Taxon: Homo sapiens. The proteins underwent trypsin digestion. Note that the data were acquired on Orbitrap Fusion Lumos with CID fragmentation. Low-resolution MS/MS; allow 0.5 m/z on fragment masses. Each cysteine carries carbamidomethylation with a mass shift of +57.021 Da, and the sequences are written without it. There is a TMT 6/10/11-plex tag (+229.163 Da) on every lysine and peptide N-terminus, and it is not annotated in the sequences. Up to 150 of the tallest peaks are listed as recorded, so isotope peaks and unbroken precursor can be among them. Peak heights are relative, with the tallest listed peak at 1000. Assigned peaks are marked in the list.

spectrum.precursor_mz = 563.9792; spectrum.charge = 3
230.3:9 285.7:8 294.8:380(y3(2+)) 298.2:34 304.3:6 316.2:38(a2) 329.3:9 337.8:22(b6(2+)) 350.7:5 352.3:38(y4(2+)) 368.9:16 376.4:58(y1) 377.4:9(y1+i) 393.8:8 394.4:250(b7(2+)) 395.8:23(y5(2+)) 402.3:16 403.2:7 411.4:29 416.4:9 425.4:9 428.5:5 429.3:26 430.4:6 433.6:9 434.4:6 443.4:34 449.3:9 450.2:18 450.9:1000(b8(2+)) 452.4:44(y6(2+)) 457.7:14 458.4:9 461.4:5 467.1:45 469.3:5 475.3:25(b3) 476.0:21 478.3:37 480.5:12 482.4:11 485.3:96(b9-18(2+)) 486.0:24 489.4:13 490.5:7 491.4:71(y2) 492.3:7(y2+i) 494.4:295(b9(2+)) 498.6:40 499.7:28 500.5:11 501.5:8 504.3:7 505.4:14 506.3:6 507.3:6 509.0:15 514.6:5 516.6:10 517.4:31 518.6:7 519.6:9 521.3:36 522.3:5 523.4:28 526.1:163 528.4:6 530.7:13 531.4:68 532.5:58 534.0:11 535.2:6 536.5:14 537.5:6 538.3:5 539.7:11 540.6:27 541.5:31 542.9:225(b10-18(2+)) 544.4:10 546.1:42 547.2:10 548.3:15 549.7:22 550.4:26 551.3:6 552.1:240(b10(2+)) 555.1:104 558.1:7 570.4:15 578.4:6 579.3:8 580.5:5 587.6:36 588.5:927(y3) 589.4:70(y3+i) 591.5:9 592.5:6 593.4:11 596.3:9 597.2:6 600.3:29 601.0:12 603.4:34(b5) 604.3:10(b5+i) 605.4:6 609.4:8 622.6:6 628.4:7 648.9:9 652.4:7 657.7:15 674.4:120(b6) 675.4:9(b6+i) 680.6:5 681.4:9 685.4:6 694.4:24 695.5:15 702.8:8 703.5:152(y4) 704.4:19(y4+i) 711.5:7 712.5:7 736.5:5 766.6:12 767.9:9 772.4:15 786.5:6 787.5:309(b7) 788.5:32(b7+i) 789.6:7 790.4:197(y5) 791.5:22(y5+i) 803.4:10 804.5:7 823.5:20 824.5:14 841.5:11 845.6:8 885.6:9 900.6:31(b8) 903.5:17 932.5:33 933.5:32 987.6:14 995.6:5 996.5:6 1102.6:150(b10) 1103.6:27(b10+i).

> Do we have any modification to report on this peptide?
The answer is no.

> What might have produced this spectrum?
1. GGMGAALLSDPDK, probability 99%

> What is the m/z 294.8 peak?
m/z 294.8 is assigned as y3(2+), that is, the last 3 residues (PDK), charge 2+.

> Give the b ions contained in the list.
b3, b5, b6, b7, b8, b9 and b10.

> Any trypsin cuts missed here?
Zero missed sites.

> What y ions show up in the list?
y1, y2, y3, y4, y5 and y6.